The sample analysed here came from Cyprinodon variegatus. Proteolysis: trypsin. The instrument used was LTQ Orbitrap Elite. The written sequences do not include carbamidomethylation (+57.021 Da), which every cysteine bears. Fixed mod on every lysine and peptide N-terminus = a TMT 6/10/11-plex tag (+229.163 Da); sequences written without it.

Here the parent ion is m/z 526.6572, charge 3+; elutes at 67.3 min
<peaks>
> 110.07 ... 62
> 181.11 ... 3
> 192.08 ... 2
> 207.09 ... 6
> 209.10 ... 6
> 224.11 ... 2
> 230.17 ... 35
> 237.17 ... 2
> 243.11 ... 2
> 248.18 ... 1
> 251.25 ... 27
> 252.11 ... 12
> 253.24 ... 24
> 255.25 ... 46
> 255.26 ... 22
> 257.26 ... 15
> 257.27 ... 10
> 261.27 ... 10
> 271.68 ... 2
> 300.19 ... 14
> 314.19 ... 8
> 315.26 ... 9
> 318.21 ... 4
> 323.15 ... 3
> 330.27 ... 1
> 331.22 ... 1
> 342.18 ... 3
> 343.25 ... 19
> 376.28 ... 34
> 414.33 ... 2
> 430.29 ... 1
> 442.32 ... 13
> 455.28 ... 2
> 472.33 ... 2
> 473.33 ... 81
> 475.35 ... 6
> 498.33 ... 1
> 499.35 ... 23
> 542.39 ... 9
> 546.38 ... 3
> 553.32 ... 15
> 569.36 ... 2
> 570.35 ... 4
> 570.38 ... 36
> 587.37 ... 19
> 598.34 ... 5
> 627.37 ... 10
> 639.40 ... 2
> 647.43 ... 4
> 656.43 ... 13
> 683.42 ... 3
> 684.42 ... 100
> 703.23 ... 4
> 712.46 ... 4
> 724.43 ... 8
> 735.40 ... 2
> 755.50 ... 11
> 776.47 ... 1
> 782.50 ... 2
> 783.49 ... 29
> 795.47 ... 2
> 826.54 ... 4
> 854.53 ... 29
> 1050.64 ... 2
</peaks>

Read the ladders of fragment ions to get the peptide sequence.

The precursor has m/z 526.6572 and charge 3+, which gives a neutral mass of 1576.950 Da.

y ladder from the C-terminus, baseline water + proton = 19.018:
y1 376.28: +357.26 = K(+229.16)
y2 473.33: +97.05 = P
y3 587.37: +114.04 = N
y4 724.43: +137.06 = H
y5 795.47: +71.04 = A
Last y ion to MH+: 782.49 = a gap, left open

b series, read from the N-terminus, beginning at a proton (1.007):
b1 343.25: +342.24 = L/I with the terminal +229.16
b2 442.32: +99.07 = V
b3 499.35: +57.03 = G
b4 570.38: +71.03 = A
b5 684.42: +114.04 = N
b6 783.49: +99.07 = V
b7 854.53: +71.04 = A

The peptide assignment is IVGANVAHNPK, for which the calculated mass is 1576.946 Da. The ladders do not distinguish L from I.

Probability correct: 0.99
Annotated peaks: 110.07 = imm. H | 181.11 = internal AH-CO | 209.10 = internal AH | 224.11 = internal HN-CO | 230.17 = intact tag | 237.17 = y(2)++ | 243.11 = internal GAN | 252.11 = internal HN | 315.26 = a(1)+ | 323.15 = internal AHN | 342.18 = internal VGAN | 343.25 = b(1)+ | 376.28 = y(1)+ | 414.33 = a(2)+ | 442.32 = b(2)+ | 473.33 = y(2)+ | 499.35 = b(3)+ | 542.39 = a(4)+ | 553.32 = b(9)++ | 569.36 = y(3)-H2O+ | 570.35 = y(3)-NH3+ | 570.38 = b(4)+ | 587.37 = y(3)+ | 656.43 = a(5)+ | 684.42 = b(5)+ | 724.43 = y(4)+ | 755.50 = a(6)+ | 783.49 = b(6)+ | 795.47 = y(5)+ | 826.54 = a(7)+ | 854.53 = b(7)+